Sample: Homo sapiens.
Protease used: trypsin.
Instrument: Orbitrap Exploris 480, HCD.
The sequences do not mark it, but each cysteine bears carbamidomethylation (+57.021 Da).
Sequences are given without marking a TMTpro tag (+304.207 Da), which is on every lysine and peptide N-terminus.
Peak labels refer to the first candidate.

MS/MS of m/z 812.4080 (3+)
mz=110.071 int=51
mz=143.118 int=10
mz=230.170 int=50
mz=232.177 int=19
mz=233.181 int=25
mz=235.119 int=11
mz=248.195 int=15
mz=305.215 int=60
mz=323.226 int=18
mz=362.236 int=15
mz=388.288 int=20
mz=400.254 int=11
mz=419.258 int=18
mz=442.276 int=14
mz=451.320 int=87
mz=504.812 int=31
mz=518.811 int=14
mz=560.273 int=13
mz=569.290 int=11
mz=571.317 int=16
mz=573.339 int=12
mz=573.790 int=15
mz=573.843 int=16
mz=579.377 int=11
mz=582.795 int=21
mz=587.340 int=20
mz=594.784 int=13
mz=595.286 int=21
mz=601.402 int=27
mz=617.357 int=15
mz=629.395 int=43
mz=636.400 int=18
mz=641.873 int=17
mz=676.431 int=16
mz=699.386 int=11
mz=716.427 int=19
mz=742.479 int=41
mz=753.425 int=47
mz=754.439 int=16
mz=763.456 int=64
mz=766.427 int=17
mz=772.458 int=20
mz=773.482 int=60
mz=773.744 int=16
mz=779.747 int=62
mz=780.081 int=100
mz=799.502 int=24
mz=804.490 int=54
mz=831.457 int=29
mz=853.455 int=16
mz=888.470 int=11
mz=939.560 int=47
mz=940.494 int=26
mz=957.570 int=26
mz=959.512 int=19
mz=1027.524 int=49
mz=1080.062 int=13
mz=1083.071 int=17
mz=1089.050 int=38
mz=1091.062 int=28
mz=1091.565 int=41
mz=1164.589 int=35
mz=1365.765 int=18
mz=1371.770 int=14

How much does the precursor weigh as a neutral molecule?
By the relation M = (m/z − 1.00728) × 3, M is 2434.202 Da.

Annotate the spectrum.
  451.320 y1
  766.427 y4
  853.455 y5
  940.494 y6
  1027.524 y7
  1164.589 y8
  582.795 y8++
  362.236 b1
  419.258 b2
  629.395 b4
  742.479 b5
  799.502 b6
  573.790 y8-H2O++
  939.560 b8-H3PO4
  587.340 b10-H3PO4++
  699.386 b12-H3PO4++
  601.402 a4
  779.747 p-H3PO4+++
  110.071 H immonium
  305.215 whole tag
  780.081 p-H3PO4+++ iso1

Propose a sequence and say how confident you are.
GGPILGAS[+79.9663]PHHSSSGEEK
Confidence: 0.90
Other possibilities: none in contention

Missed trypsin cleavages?
Missed cleavages: none.

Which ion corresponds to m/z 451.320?
Peak at m/z 451.320, assigned y1: the last residue (K), charge 1+.